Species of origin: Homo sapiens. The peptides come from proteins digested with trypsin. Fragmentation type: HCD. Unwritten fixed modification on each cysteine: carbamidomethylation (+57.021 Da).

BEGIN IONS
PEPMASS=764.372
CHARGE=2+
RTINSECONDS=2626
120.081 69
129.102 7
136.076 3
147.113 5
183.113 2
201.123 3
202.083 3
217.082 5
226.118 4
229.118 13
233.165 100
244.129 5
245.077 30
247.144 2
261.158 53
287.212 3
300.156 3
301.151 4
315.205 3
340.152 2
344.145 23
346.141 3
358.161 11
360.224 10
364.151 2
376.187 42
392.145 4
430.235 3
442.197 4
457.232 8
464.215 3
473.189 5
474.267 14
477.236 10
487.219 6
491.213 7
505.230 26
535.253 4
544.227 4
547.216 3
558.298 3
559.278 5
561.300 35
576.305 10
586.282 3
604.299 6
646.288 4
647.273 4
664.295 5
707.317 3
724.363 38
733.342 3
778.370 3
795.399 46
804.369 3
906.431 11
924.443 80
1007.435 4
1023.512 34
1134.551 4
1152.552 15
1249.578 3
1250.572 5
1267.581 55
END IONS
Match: FLDEVQ(deam)AYSNVNK
Estimated confidence: 99%
Modified residues: deamidation on Q6
Formula: C68H102N16O24
Theoretical neutral mass: 1526.7253 Da
Backbone bonds with an ion: 11 of 12
Source protein: Rho GTPase-activating protein 22 (ARHGAP22, Q7Z5H3)
Protein's organism: Homo sapiens
Neutral mass: 1526.729 Da
Order taken from the database: F1-L2
Annotation:
147.113,y1
360.224,y3
474.267,y4
561.300,y5
724.363,y6
795.399,y7
924.443,y8
1023.512,y9
1152.552,y10
261.158,b2
376.187,b3
505.230,b4
604.299,b5
733.342,b6
1267.581,b11
129.102,y1-H2O
244.129,y2-NH3
778.370,y7-NH3
906.431,y8-H2O
1134.551,y10-H2O
487.219,b4-H2O
586.282,b5-H2O
1249.578,b11-H2O
233.165,a2
477.236,a4
576.305,a5
201.123,internal-LD-CO
202.083,internal-SN
217.082,internal-DE-CO
229.118,internal-LD
245.077,internal-DE
300.156,internal-VQ(deam)A
301.151,internal-SNV
340.152,internal-LDE-H2O
344.145,internal-DEV
358.161,internal-LDE
364.151,internal-Q(deam)AY
457.232,internal-LDEV
464.215,internal-YSNV
473.189,internal-DEVQ(deam)
120.081,immonium F
136.076,immonium Y